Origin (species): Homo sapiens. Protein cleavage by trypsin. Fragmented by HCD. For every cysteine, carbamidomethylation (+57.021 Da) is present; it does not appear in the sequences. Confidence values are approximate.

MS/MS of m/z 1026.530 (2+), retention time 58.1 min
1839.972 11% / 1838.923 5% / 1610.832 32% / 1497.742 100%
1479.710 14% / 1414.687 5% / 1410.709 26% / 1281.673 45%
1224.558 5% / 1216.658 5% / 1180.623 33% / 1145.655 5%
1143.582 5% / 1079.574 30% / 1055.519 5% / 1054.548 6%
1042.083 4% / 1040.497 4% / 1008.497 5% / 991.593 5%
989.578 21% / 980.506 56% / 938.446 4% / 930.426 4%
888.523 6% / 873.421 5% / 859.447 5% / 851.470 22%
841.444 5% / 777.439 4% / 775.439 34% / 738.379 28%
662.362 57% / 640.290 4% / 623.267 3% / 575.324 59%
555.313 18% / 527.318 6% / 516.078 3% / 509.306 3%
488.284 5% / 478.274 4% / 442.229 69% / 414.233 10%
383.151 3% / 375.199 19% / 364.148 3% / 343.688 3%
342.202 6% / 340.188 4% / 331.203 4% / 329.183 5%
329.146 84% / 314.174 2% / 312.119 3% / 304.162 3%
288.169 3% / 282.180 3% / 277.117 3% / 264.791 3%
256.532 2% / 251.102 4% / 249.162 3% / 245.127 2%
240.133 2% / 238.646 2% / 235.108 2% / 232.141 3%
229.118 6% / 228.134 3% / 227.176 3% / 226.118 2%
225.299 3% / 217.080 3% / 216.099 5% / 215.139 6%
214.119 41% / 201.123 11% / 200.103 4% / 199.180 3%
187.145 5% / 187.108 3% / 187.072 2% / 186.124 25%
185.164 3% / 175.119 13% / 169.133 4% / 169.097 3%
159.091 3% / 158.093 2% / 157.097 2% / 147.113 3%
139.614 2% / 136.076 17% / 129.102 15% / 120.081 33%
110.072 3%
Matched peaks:
- 1497.742: y13
- 329.146: b3
- 442.229: b4
- 980.506: y8
- 1281.673: y11
- 214.119: b2
- 1180.623: y10
- 1610.832: y14
- 1079.574: y9
- 738.379: y6
- 1410.709: y12
- 186.124: a2
- 851.470: y7
- 375.199: y3
- 555.313: b5
- 136.076: imm. Y
- 175.119: y1
- 201.123: IS internal
- 414.233: a4
- 229.118: DL internal
- 527.318: a5
- 342.202: DLI internal
- 1054.548: b10-H2O
- 488.284: y4
- 1838.923: y16
- 1055.519: b10-NH3
- 251.102: YS internal
- 199.180: LI-CO internal
- 304.162: y2
- 312.119: b3-NH3
- 227.176: LI internal
- 314.174: LAE internal
- 158.093: y1-NH3
Likeliest peptide: NVDLISETTVELYSLAER [very strong, 99%]
Molecular formula: C89H146N22O33
Calculated monoisotopic mass: 2051.0423 Da
Matched intensity: 62%
From protein: Protein kinase C theta type (PRKCQ, Q04759)
Protein positions: 78-95
Taxon: Homo sapiens